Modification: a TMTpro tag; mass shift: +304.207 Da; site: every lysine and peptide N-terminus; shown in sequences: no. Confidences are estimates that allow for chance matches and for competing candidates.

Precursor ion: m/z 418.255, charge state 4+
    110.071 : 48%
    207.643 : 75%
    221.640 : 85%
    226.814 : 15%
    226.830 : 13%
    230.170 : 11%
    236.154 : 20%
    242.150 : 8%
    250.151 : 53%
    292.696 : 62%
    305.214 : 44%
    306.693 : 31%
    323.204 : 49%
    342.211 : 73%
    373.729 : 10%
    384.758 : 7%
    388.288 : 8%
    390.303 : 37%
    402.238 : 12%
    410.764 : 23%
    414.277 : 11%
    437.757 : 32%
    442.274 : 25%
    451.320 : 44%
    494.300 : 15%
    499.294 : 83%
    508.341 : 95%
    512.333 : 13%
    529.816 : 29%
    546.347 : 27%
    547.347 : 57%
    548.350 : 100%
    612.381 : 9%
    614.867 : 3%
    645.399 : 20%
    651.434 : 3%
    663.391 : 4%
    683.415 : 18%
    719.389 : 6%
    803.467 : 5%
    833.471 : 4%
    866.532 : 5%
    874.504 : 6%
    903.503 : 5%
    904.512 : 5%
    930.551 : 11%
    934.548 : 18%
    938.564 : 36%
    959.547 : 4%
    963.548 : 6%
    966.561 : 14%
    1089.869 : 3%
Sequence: HGIAIAGTHGK [almost certain, 99%]
Mods: only the fixed ones
Formula: C62[13C]14H126N18[15N]4O19
Monoisotopic mass: 1668.9921 Da
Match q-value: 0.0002
Fragment ions: imm(H) = 110.071, b1++ = 221.640, internal-GIA = 242.150, b2++ = 250.151, tag ion = 305.214, b3++ = 306.693, y3++ = 323.204, b4++ = 342.211, y4++ = 373.729, y5++ = 402.238, a1+ = 414.277, y6++ = 437.757, b1+ = 442.274, y1+ = 451.320, y7++ = 494.300, b2+ = 499.294, y2+ = 508.341, y8++ = 529.816, b3+ = 612.381, y10++ = 614.867, y3+ = 645.399, b4+ = 683.415, y5+ = 803.467, y6+ = 874.504

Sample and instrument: Digestion protease: trypsin. What were the spectra measured on? Orbitrap Fusion Lumos.